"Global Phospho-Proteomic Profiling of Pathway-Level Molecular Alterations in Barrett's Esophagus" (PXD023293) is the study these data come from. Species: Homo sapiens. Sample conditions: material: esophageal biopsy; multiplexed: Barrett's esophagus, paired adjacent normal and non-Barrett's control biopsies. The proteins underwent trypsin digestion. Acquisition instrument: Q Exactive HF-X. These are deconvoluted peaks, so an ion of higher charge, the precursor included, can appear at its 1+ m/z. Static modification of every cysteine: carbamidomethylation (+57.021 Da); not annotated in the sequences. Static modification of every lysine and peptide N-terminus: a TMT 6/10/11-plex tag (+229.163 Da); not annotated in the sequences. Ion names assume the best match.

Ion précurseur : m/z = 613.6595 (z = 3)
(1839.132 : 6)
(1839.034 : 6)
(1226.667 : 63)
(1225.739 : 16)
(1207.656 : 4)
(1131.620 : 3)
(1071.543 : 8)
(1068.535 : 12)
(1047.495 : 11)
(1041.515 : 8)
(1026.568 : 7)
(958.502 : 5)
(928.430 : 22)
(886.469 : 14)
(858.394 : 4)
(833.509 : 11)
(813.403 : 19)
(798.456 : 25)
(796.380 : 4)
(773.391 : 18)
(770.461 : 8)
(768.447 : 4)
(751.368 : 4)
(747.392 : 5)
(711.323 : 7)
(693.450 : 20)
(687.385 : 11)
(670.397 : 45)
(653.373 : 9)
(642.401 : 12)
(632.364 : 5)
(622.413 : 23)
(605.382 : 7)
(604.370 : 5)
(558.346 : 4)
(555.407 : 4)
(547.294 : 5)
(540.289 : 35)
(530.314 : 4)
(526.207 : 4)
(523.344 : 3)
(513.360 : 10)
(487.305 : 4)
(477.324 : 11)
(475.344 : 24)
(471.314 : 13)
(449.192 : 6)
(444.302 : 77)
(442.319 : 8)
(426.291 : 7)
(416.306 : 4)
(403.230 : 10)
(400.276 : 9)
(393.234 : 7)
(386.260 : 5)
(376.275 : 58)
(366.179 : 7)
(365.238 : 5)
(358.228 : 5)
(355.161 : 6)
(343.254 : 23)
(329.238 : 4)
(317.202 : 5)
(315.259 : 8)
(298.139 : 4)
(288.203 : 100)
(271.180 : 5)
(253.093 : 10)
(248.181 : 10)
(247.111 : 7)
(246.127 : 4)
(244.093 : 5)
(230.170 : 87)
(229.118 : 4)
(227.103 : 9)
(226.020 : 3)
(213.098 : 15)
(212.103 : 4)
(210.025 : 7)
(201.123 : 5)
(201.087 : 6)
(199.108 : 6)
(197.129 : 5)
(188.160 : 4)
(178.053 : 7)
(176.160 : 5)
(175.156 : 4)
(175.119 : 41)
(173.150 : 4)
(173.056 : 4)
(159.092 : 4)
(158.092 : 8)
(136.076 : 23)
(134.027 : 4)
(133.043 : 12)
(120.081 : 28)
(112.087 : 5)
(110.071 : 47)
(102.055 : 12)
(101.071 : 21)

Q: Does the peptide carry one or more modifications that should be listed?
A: No modification to report.

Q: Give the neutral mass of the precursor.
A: Taking the proton mass 1.00728 off the m/z and then multiplying by 3 gives 1837.957 Da.

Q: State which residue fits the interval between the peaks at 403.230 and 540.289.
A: Gap: 137.059 | Match: histidine (H) | Residue mass: 137.059

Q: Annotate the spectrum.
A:
  175.119 y1
  288.203 y2
  403.230 y3
  540.289 y4
  653.373 y5
  813.403 y6
  928.430 y7
  1041.515 y8
  343.254 b1
  444.302 b2
  670.397 b4
  798.456 b5
  1026.568 b7
  158.092 y1-NH3
  271.180 y2-NH3
  796.380 y6-NH3
  426.291 b2-H2O
  523.344 b3-H2O
  315.259 a1
  416.306 a2
  513.360 a3
  642.401 a4
  770.461 a5
  355.161 int PEQ
  366.179 int IHD
  526.207 int DCIH
  101.071 Q immonium
  102.055 E immonium
  110.071 H immonium
  112.087 R-NH3 immonium
  133.043 C(cam) immonium
  230.170 cleaved tag

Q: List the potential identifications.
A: LTPEQLDCIHDIR
Match probability: 99%